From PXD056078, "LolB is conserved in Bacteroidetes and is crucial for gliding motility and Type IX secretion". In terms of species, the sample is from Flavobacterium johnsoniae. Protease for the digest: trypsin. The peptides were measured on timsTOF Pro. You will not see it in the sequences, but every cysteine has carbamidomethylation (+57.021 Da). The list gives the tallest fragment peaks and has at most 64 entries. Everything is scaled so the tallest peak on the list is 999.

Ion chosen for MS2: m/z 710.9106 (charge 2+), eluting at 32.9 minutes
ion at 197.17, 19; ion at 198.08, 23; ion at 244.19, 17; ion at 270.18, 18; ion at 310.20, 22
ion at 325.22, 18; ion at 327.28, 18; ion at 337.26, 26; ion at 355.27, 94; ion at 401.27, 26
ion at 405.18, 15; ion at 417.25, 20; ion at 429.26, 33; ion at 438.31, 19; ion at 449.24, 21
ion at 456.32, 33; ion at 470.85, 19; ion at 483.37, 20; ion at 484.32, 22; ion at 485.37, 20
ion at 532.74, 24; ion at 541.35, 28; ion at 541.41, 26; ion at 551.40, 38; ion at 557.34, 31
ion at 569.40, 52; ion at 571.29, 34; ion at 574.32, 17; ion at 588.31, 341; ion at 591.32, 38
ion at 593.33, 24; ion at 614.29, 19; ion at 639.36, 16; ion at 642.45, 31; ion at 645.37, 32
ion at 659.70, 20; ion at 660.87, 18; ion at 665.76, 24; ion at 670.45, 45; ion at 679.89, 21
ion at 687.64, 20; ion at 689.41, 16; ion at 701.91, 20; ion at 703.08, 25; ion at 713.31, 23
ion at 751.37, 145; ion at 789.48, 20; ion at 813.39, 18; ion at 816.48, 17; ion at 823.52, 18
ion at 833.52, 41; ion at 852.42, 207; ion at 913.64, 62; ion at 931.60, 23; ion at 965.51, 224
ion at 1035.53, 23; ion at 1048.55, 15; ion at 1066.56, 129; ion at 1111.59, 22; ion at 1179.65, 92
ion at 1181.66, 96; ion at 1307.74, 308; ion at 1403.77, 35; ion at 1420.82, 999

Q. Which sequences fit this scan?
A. IKLTLTYPASTGR
Confidence: high, 99%

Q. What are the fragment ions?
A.
588.31 → y6
751.37 → y7
852.42 → y8
965.51 → y9
1066.56 → y10
1179.65 → y11
1307.74 → y12
355.27 → b3
456.32 → b4
569.40 → b5
670.45 → b6
833.52 → b7
417.25 → b7++
571.29 → y6-NH3
1048.55 → y10-H2O
645.37 → y12-H2O++
337.26 → b3-H2O
438.31 → b4-H2O
551.40 → b5-H2O
816.48 → b7-NH3
327.28 → a3
701.91 → precursor-H2O++
1420.82 → precursor